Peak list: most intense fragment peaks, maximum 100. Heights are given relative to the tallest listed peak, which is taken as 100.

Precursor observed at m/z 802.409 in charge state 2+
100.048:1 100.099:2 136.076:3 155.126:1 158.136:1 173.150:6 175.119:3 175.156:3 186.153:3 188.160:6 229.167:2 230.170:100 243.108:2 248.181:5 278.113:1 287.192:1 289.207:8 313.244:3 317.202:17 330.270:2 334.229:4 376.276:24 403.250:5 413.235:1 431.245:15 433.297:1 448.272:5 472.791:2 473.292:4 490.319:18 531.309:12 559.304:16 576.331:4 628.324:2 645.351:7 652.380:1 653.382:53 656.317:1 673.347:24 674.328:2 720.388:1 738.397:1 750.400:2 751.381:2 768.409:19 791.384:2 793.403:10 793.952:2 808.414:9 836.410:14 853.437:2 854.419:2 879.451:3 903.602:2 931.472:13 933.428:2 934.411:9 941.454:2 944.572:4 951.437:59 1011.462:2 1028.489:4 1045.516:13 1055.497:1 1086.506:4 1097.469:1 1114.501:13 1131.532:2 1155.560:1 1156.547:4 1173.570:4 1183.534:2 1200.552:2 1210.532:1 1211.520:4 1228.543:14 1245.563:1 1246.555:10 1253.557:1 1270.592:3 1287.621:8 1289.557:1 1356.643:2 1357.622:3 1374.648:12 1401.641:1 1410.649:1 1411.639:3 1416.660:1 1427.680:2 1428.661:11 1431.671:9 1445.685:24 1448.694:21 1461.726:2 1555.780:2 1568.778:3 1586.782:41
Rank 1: [TMT6plex]-SNQNYDYNK[TMT6plex] - very high, 99%
PTMs: a TMT 6/10/11-plex tag on the N-terminus and a TMT 6/10/11-plex tag on K9
Chemical formula: C64[13C]8H108N16[15N]2O23
Matched intensity: 69%
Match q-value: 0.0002
Order not fixed by the main ion series: none
Ions assigned: 136.076 Imm-Y, 230.170 cleaved tag, 243.108 internal-NQ, 278.113 internal-NY, 289.207 a1, 317.202 b1, 376.276 y1, 403.250 a2, 413.235 b2-H2O, 431.245 b2, 473.292 y2-NH3, 490.319 y2, 531.309 a3, 559.304 b3, 645.351 a4, 653.382 y3, 656.317 b4-NH3, 673.347 b4, 750.400 y4-H2O, 751.381 y4-NH3, 768.409 y4, 793.403 p-H2O++, 808.414 a5, 836.410 b5, 931.472 y5, 933.428 b6-H2O, 934.411 b6-NH3, 951.437 b6, 1028.489 y6-NH3, 1045.516 y6, 1086.506 a7, 1097.469 b7-NH3, 1114.501 b7, 1155.560 y7-H2O, 1156.547 y7-NH3, 1173.570 y7, 1200.552 a8, 1210.532 b8-H2O, 1211.520 b8-NH3, 1228.543 b8, 1270.592 y8-NH3, 1287.621 y8

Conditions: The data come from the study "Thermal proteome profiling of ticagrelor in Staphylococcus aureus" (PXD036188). The sample derives from Staphylococcus aureus. Conditions of this sample: tmt mix: ticagrelor doses and temperatures (2D thermal proteome profiling). Enzymatic digestion was performed using trypsin. Mass spectrometer used: Q Exactive.